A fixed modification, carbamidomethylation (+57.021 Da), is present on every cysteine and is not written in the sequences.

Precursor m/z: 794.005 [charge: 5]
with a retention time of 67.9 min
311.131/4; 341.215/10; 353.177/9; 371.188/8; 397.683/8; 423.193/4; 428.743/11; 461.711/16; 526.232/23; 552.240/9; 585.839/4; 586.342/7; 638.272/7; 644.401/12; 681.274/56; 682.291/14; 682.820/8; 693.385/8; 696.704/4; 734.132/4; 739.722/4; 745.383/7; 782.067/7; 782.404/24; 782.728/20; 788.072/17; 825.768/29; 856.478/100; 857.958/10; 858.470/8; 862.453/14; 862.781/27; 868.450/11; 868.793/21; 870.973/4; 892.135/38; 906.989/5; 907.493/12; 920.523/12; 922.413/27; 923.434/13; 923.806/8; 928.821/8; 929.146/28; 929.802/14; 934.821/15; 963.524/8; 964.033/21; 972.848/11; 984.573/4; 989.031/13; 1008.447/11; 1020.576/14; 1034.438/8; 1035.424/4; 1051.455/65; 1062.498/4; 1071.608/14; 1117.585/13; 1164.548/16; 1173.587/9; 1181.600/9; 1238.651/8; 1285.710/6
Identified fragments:
- y6, 644.401
- y8 +PD, 856.478
- y8++, 428.743
- y9 +K, 984.573
- y10 +S, 1071.608
- y11++ +V, 585.839
- y12 +D, 1285.710
- y16++, 870.973
- y18++ +HV, 989.031
- y20++ +EQ, 1117.585
- y20+++, 745.383
- y21++ +Q, 1181.600
- y21+++, 788.072
- y22+++ +I, 825.768
- y23+++ +Q, 868.450
- y24+++ +A, 892.135
- y25+++ +Q, 934.821
- b3 +[Carbamyl]-LHE, 423.193
- b4 +E, 552.240
- b5 +E, 681.274
- b6++ +I, 397.683
- b7 +Q, 922.413
- b7++, 461.711
- b8 +E, 1051.455
- b8++, 526.232
- b9 +L, 1164.548
- y16-NH3++, 862.453
- b8-NH3, 1034.438
- internal-VQI, 341.215
- internal-EIQ-H2O, 353.177
- internal-EIQ, 371.188
Likeliest peptide: [Carbamyl]-LHEEEIQELQAQIQEQHVQIDVDVSKPDLTAALR
Estimated confidence: confident
Monoisotopic mass: 3965.0130 Da
Bonds covered: 20 of 33
Protein: Vimentin (VIM, P08670)
Protein positions: 237-270
Order not fixed by the main ion series: L1-E3, E15-Q16, H17-V18, Q19-V22, P27-D28, L29-R34

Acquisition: organism=Homo sapiens. Experimental condition: strain: HCA2-hTert; material: primary fibroblasts; genotype: wild type; treatment: heavy SILAC labeling (13C6 Arg, 13C6 Lys); time: 4 days of labeling; medium: SILAC MEM with 15% dialyzed FBS; setting: confluent quiescent culture; fraction: 5. Proteins were proteolysed with trypsin. Fragmentation | HCD.